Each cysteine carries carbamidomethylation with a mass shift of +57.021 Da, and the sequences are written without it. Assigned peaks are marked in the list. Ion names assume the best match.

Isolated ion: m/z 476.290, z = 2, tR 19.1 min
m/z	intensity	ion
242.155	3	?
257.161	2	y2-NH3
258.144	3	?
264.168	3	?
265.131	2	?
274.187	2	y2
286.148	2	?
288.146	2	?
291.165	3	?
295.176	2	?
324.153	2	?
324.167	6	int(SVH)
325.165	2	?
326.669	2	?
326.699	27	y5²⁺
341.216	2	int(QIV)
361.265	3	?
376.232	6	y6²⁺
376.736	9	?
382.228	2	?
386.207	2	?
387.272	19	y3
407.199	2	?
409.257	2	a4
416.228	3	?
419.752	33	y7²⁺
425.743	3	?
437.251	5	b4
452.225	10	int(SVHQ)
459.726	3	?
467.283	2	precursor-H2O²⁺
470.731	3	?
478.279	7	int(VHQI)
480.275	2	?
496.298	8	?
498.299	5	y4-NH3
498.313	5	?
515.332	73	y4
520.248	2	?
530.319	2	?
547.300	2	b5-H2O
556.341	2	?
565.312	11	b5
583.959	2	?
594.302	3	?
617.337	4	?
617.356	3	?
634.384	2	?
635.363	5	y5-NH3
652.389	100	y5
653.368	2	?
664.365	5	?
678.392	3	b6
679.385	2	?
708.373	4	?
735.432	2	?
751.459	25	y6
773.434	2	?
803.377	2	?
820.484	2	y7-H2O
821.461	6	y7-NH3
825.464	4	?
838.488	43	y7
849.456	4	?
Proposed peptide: ISVHQIVR
Conf.: secure
Monoisotopic mass: 950.5661 Da
Matched intensity: 77%
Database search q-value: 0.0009
Order not fixed by the main ion series: V7-R8

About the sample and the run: The biological material was derived from Adineta vaga. Proteins were proteolysed with trypsin. The measurements were made on timsTOF Pro.